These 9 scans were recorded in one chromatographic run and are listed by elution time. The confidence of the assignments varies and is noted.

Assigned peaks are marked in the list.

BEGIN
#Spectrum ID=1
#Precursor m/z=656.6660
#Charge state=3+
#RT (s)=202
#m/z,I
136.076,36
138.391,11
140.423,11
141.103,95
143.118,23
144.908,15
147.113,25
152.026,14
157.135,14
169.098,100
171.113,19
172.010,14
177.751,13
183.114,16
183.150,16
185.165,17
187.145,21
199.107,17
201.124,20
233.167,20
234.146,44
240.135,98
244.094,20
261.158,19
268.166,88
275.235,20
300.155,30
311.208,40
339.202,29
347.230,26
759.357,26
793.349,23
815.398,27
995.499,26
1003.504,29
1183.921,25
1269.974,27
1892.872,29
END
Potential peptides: unassigned

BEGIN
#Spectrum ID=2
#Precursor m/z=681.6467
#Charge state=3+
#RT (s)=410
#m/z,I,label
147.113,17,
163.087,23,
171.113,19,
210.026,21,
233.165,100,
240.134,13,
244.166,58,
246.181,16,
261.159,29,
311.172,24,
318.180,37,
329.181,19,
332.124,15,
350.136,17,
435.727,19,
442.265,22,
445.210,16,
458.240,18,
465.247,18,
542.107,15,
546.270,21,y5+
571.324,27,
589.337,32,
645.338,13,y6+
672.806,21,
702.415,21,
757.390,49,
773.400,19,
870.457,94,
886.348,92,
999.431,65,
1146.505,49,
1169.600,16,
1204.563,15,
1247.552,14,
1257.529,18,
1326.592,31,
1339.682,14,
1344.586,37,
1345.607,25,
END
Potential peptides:
* NFVNDSLGVC(+57.02)YEVQGGER: weak

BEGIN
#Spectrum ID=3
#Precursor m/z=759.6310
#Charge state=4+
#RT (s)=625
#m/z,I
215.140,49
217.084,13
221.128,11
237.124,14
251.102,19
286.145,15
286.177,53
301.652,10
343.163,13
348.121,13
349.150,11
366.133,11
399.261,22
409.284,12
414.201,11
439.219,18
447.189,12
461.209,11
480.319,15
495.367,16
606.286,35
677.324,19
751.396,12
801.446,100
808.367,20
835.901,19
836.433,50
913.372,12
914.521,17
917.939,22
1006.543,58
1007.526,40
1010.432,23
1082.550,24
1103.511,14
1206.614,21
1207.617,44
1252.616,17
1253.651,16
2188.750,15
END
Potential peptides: no reliable match

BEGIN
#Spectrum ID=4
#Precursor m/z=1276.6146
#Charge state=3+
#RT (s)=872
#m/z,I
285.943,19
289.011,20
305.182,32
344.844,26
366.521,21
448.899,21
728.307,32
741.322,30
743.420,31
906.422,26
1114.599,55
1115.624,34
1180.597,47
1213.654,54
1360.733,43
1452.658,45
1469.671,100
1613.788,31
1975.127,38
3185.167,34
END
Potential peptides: no confident match

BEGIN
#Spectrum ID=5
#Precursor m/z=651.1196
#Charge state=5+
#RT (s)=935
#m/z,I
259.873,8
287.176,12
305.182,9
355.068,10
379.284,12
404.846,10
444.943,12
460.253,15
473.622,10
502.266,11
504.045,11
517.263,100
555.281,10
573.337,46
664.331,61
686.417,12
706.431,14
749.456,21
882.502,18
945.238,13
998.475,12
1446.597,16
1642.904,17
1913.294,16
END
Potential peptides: no reliable match

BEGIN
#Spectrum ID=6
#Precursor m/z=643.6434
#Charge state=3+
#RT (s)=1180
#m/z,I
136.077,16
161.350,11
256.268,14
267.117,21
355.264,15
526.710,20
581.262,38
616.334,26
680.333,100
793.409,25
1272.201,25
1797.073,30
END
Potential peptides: unassigned

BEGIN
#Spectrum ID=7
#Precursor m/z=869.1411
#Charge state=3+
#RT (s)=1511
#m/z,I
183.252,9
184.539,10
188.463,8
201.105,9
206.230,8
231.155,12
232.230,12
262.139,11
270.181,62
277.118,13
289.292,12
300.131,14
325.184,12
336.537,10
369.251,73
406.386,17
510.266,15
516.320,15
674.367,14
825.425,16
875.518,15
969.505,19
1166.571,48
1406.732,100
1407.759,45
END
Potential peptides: no reliable match

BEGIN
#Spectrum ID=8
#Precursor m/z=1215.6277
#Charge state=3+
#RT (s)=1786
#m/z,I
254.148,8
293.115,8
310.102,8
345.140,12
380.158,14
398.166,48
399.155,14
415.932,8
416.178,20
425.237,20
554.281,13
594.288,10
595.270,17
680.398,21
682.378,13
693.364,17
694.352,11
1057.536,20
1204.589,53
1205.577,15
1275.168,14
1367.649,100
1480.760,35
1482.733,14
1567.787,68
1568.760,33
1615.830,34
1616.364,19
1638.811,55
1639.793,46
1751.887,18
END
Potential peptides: not identified

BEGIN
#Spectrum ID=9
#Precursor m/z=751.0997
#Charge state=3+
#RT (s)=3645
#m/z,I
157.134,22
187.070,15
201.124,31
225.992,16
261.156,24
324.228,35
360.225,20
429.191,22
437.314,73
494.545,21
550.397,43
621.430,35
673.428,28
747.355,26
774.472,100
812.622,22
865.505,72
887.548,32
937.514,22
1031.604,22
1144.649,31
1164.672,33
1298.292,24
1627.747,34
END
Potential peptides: no reliable match

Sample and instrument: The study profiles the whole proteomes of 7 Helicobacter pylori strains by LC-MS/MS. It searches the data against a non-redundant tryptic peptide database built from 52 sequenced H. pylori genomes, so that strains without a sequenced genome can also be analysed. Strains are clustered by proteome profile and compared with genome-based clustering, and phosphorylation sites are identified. Digest: trypsin.